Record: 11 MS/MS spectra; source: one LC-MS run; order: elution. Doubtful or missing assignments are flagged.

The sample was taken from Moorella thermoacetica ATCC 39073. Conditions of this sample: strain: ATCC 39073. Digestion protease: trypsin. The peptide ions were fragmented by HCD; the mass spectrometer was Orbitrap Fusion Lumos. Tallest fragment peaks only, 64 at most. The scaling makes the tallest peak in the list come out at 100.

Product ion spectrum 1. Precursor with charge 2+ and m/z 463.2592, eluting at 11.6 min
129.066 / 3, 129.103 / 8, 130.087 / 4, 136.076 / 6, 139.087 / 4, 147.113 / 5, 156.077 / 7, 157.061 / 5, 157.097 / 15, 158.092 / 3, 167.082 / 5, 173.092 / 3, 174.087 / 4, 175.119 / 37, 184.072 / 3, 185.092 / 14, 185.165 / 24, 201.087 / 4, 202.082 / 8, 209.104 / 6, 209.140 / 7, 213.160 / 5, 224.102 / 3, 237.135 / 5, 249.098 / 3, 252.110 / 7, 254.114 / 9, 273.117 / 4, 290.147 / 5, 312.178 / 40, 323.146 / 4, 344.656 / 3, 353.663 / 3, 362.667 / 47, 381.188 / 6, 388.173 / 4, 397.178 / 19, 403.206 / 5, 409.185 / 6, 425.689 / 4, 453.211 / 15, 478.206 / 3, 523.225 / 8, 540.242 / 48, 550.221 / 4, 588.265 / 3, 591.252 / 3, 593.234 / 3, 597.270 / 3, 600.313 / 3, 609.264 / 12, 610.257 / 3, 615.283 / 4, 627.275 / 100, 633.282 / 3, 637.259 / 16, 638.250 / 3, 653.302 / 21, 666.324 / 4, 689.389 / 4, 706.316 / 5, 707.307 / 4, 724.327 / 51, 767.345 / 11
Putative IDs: unidentified
Measured neutral mass: 924.504 Da

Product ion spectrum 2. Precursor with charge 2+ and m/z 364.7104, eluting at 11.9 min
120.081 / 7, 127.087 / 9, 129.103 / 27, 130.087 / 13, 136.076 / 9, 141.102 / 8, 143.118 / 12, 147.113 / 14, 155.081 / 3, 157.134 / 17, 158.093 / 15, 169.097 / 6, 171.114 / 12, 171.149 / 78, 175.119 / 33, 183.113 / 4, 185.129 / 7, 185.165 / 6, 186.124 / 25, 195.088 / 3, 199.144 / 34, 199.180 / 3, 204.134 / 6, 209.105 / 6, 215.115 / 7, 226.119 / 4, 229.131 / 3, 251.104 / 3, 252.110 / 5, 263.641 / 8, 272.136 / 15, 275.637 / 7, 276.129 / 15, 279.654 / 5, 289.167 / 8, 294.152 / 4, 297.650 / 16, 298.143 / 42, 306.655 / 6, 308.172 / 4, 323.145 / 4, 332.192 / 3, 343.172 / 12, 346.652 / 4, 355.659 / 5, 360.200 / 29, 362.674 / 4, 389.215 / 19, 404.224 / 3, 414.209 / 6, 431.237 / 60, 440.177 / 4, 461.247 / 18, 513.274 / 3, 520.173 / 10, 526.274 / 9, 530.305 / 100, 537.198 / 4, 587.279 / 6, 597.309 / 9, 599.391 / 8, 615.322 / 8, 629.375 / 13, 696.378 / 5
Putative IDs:
1. IGPGATGR: 0.75
Measured neutral mass: 727.406 Da
Labelled peaks: y1 (175.119) | y5 (461.247) | y1-NH3 (158.093) | a2 (143.118) | b2 (171.114) | y7-H2O (597.309) | y7 (615.322) | y2-NH3 (215.115) | y6++ (279.654) | y4 (404.224)

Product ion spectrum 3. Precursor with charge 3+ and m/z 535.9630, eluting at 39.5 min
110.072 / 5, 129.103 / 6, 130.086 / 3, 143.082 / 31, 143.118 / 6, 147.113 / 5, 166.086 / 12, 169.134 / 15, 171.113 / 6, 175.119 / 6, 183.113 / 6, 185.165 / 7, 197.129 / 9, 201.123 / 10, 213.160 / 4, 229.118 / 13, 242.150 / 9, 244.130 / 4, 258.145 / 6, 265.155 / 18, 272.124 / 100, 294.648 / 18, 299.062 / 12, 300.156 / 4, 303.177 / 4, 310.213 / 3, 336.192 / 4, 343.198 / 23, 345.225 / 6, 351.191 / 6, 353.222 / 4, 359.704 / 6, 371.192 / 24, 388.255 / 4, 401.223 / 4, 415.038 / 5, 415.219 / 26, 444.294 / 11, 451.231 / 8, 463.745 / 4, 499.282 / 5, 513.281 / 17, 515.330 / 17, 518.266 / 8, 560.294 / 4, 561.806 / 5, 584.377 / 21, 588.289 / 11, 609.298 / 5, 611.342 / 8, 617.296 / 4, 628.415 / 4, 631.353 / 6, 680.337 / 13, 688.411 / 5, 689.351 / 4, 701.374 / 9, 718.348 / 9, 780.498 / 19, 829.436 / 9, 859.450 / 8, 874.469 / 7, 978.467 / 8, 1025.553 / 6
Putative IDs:
1. PRPEEAPSNLAVIGR: 0.90
Formula: C69H116N22O22
Calculated monoisotopic mass: 1604.8635 Da
Bond coverage: 7 of 14
Measured neutral mass: 1604.867 Da
Labelled peaks: y5 (515.330) | b6 (680.337) | y4 (444.294) | b9 (978.467) | y1 (175.119) | y3 (345.225) | b5 (609.298) | y6 (628.415)

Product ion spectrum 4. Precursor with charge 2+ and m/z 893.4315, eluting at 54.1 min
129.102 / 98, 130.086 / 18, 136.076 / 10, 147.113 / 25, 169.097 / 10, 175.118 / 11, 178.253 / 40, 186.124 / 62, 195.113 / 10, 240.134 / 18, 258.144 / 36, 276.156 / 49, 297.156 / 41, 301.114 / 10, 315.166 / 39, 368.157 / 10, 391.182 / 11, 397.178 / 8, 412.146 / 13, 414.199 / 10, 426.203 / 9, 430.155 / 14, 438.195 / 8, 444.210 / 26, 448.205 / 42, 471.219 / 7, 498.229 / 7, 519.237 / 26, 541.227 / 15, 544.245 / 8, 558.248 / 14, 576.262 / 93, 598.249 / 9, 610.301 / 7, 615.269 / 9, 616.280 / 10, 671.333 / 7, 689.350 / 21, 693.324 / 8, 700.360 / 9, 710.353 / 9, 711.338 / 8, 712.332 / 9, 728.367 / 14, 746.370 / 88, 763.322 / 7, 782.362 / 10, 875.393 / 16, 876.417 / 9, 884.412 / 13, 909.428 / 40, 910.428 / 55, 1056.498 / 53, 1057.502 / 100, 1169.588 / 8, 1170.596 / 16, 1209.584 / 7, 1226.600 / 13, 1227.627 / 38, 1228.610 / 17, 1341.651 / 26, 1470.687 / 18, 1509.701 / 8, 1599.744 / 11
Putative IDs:
1. GKEENGIFYGLGAGDEK selected as M+2: 0.90
2. GKEEN(deam)GIFYGLGAGDEK selected as M+1: 0.05
Either deamidation, or the instrument picked a heavier isotope.
Formula: C78H118N20O28
Calculated monoisotopic mass: 1782.8424 Da
Bond coverage: 15 of 16
Measured neutral mass: 1784.848 Da (M+2 peak)
Labelled peaks for the first candidate: y10 isotope (1057.502) | y1-H2O (129.102) | y6 (576.262) | y8 (746.370) | b2 (186.124) | y9 isotope (910.428) | y10 (1056.498) | y2 (276.156) | y4 (448.205) | b3-H2O (297.156) | y9 (909.428) | b3 (315.166) | y2-H2O (258.144) | y5 (519.237) | b4 (444.210) | y1 (147.113) | y7 (689.350) | y1-NH3 (130.086) | y11 isotope (1170.596) | b5-NH3 (541.227) | b5 (558.248) | b7 (728.367) | int EENG (430.155) | y12 (1226.600) | y3 (391.182) | int ENG (301.114) | b2-NH3 (169.097) | imm. Y (136.076) | int ENGI (414.199) | int FYG (368.157) | b6-NH3 (598.249) | a7 (700.360) | b7-H2O (710.353) | b4-H2O (426.203) | b6 (615.269) | y11 (1169.588) | b7-NH3 (711.338) | y7-H2O (671.333) | y12-NH3 (1209.584)

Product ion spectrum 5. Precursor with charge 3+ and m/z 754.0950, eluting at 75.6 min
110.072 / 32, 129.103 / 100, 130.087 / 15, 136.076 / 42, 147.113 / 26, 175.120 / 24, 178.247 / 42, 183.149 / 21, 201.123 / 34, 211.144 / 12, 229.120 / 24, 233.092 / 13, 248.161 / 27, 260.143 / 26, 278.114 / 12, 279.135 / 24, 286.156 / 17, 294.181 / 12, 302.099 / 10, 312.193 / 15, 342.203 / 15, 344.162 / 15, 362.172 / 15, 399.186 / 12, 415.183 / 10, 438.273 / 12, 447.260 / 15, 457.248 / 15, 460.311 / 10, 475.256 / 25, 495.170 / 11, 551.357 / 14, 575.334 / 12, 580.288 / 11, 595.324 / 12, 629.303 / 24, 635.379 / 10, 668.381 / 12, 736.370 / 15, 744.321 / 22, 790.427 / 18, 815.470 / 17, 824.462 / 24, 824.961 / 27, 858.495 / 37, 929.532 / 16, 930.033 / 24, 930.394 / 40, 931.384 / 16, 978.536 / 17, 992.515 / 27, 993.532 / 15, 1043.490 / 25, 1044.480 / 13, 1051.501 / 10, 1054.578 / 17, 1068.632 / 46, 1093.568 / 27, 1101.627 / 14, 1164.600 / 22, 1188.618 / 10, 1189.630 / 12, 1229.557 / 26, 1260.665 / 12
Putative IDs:
1. AAMKPIPTLMHPLPSVDLVTK selected as M+1: 0.90
Formula: C103H175N25O27S2
Calculated monoisotopic mass: 2258.2531 Da
Bond coverage: 8 of 20
Measured neutral mass: 2259.263 Da (M+1 peak)
Labelled peaks: y1-H2O (129.103) | y10 (1068.632) | y8 (858.495) | imm. H (110.072) | y2 (248.161) | y15++ isotope (824.961) | y1 (147.113) | y17++ isotope (930.033) | y15++ (824.462) | b10 (1054.578) | y17++ (929.532) | y1-NH3 (130.087) | int IPT (312.193) | int IPT-H2O (294.181) | int PSVD (399.186) | b6-NH3 (595.324) | y4 (460.311)

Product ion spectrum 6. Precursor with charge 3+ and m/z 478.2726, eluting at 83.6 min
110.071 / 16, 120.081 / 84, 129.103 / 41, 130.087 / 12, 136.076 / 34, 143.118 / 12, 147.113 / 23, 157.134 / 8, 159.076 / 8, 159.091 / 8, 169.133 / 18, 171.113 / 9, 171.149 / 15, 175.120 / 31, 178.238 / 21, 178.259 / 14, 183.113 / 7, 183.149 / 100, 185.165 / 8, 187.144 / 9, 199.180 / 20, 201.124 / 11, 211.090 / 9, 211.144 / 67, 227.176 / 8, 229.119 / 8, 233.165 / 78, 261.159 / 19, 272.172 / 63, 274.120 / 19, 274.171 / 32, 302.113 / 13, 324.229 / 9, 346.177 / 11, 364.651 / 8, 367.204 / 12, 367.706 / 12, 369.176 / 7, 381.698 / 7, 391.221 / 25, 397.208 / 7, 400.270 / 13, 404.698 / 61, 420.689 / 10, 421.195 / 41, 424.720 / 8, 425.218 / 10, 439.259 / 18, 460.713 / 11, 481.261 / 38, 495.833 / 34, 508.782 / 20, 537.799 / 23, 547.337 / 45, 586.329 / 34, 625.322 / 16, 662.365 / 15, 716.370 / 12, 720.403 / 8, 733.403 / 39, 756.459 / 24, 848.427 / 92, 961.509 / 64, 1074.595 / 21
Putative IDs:
1. IDQILIMDASRR selected as M+2: 0.35
Measured neutral mass: 1431.796 Da (M+2 peak)
Labelled peaks: y7 (848.427) | y8 (961.509) | y8++ (481.261) | y1 (175.120) | y9++ (537.799) | y9 (1074.595) | a2 (201.124) | y7++ isotope (425.218) | b2 (229.119) | y7++ (424.720)

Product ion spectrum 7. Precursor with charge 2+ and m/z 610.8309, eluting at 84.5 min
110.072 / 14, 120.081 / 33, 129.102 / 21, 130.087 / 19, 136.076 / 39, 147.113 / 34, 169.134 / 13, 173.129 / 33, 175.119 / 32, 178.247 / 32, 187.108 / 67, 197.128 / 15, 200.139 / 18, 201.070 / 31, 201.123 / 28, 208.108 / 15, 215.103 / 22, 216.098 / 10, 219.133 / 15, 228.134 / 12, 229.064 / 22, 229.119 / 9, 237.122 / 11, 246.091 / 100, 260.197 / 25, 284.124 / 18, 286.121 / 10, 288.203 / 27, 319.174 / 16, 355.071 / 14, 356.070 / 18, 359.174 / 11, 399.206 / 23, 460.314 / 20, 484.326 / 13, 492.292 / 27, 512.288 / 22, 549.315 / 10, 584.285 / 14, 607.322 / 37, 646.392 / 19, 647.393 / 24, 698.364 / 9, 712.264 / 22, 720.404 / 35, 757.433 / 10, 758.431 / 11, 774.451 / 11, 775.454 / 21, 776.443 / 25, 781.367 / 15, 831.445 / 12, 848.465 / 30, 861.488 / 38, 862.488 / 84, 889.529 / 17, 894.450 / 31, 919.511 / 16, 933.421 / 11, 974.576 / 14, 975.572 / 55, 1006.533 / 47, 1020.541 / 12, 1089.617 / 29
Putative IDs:
1. MNLSQWSIIK selected as M+1: 0.99
Formula: C55H90N14O15S
Calculated monoisotopic mass: 1218.6431 Da
Bond coverage: 7 of 9
Measured neutral mass: 1219.647 Da (M+1 peak)
Labelled peaks: b2 (246.091) | y7 isotope (862.488) | y8 isotope (975.572) | y7 (861.488) | y1 (147.113) | y2 (260.197) | y5 isotope (647.393) | b2-NH3 (229.064) | y1-H2O (129.102) | y6 isotope (775.454) | y4 (460.314) | y1-NH3 (130.087) | y5 (646.392) | y8 (974.576) | y6 (774.451) | b3 (359.174)

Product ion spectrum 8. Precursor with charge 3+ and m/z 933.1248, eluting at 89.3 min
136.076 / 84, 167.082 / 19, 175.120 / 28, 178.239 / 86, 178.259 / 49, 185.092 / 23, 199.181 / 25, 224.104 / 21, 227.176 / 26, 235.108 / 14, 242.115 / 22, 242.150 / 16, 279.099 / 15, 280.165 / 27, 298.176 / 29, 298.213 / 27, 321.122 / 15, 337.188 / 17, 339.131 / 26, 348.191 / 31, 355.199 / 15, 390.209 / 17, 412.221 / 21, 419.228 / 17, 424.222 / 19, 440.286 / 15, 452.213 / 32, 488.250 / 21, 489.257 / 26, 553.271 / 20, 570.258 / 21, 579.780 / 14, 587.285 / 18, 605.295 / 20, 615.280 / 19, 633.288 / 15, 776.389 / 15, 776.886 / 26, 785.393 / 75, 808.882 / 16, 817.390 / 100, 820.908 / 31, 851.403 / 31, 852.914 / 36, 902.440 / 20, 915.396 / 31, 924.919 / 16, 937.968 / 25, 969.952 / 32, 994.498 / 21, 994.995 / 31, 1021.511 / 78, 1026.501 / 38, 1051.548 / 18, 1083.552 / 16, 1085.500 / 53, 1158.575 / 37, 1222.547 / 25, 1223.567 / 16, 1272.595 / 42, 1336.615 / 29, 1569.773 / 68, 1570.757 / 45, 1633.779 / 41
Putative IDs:
1. YDGPSLIIAYAPCINHGINMTYSQR: 0.90
Formula: C124H189N33O37S2
Calculated monoisotopic mass: 2796.3364 Da
Bond coverage: 9 of 24
Source protein: Pyruvate:ferredoxin oxidoreductase (Moth_0064, Q2RMD6)
Protein's organism: Moorella thermoacetica
Measured neutral mass: 2796.353 Da
Labelled peaks: y14++ (817.390) | imm. Y (136.076) | y14 (1633.779) | y18++ (1026.501) | y15++ (852.914) | y17++ (969.952) | int IAY (348.191) | int PSL (298.176) | y1 (175.120) | int PSL-H2O (280.165) | int IIA (298.213) | int GPS (242.115) | int GPS-H2O (224.104) | a6 (605.295) | y4 (553.271) | b6-H2O (615.280) | y3 (390.209) | int IAYA (419.228) | y14-NH3++ (808.882) | int GPSL (355.199) | b6 (633.288) | b2 (279.099)

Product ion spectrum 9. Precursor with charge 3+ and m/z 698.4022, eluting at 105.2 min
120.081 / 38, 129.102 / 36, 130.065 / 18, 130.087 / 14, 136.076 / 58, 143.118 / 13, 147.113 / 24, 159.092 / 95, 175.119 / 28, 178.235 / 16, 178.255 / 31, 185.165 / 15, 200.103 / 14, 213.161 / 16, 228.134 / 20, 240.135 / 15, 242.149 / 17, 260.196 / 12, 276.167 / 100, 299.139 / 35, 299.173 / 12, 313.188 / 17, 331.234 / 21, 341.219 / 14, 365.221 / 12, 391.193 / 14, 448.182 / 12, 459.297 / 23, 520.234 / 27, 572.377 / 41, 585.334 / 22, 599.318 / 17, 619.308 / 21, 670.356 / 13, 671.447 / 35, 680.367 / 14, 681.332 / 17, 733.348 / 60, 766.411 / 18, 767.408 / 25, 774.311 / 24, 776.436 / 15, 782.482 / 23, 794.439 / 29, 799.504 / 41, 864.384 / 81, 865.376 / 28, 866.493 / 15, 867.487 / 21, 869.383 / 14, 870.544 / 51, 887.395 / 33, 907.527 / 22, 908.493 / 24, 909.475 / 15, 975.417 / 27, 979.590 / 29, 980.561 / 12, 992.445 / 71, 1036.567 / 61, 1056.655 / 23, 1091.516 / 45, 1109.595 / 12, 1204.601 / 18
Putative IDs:
1. KPPGIAETLEWAQVLQALK selected as M+1: 0.99
Formula: C97H158N24O27
Calculated monoisotopic mass: 2091.1728 Da
Bond coverage: 11 of 18
Measured neutral mass: 2092.185 Da (M+1 peak)
Labelled peaks: imm. W (159.092) | b10 (1036.567) | y8 (870.544) | y5 (572.377) | y7 (799.504) | y1-H2O (129.102) | y6 (671.447) | b8 (794.439) | b17-NH3++ (908.493) | y1 (147.113) | y7-NH3 (782.482) | y4 (459.297) | b9 (907.527) | y3 (331.234) | int GIA (242.149) | int LQA (313.188) | b8-H2O (776.436) | int QVL (341.219) | y1-NH3 (130.087) | y2 (260.196) | int PPGI (365.221) | int AQV (299.173)

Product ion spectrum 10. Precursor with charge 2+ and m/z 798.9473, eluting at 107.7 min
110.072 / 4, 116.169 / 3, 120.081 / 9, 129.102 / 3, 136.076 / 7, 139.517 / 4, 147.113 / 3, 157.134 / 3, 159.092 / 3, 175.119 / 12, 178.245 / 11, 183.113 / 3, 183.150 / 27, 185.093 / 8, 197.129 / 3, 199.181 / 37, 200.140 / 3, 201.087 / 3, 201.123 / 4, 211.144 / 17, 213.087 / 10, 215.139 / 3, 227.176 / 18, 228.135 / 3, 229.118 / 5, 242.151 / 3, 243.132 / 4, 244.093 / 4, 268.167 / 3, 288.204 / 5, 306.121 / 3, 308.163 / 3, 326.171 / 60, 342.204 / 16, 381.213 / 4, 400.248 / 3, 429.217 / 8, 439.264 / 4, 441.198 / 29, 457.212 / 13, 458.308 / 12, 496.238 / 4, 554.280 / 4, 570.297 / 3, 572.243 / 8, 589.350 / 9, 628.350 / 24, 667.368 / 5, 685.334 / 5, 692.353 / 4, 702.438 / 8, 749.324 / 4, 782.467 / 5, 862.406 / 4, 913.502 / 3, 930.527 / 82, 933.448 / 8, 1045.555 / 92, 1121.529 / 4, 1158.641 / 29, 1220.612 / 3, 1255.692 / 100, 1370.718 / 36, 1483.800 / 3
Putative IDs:
1. ILDPLDMPLMGLLR: 0.99
Formula: C72H125N17O19S2
Calculated monoisotopic mass: 1595.8779 Da
Bond coverage: 12 of 13
Measured neutral mass: 1595.880 Da
Labelled peaks: y11 (1255.692) | y9 (1045.555) | y8 (930.527) | int LDP (326.171) | a2 (199.181) | y12 (1370.718) | y10 (1158.641) | int DPLD (441.198) | int PL-CO (183.150) | y11++ (628.350) | b2 (227.176) | int PL (211.144) | b3 (342.204) | int PLDM (457.212) | y4 (458.308) | y1 (175.119) | int DP (213.087) | y5 (589.350) | int DP-CO (185.093) | y6 (702.438) | int LD (229.118) | y7-NH3 (782.467) | b6 (667.368) | y2 (288.204) | int LD-CO (201.123) | y13 (1483.800) | y7++ (400.248) | y8-NH3 (913.502)

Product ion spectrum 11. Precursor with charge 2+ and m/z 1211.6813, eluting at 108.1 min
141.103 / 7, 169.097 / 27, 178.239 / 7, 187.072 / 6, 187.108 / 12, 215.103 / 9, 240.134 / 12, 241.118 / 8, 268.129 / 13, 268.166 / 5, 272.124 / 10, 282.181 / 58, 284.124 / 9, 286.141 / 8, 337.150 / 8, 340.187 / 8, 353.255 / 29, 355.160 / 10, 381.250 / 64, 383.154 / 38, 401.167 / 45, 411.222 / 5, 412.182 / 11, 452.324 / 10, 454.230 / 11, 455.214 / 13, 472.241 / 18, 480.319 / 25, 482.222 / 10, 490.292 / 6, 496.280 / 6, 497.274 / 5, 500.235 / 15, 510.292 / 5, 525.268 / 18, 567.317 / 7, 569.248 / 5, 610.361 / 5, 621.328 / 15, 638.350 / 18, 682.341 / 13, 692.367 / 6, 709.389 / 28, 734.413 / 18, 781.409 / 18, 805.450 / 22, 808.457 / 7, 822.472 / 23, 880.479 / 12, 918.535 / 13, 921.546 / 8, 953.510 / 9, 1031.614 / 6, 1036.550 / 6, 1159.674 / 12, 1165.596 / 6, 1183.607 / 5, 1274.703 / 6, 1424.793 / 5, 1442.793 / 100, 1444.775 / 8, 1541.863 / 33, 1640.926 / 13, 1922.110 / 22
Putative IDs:
1. EGVDVPALVVPADQLLALMTELK selected as M+1: 0.90
Formula: C109H185N25O34S
Calculated monoisotopic mass: 2420.3236 Da
Bond coverage: 15 of 22
Measured neutral mass: 2421.348 Da (M+1 peak)
Labelled peaks: y13 (1442.793) | int VPAL (381.250) | int PAL (282.181) | b4 (401.167) | b4-H2O (383.154) | y14 (1541.863) | int PA (169.097) | int PALVV (480.319) | y18 (1922.110) | y7 (805.450) | int PADQLL (638.350) | b8 (781.409) | y6 (734.413) | int PADQL (525.268) | a5 (472.241) | y5 (621.328) | b5 (500.235) | y15 (1640.926) | b3-H2O (268.129) | y8 (918.535) | y10 (1159.674) | b9 (880.479) | int VD-CO (187.108) | int PADQ (412.182) | b5-H2O (482.222) | int GVD (272.124) | int VD (215.103) | int PAD (284.124) | b3 (286.141) | int PA-CO (141.103) | y4 (490.292) | b2 (187.072) | y9 (1031.614) | y11 (1274.703) | y13-H2O (1424.793) | int VPA (268.166) | int VDVP (411.222)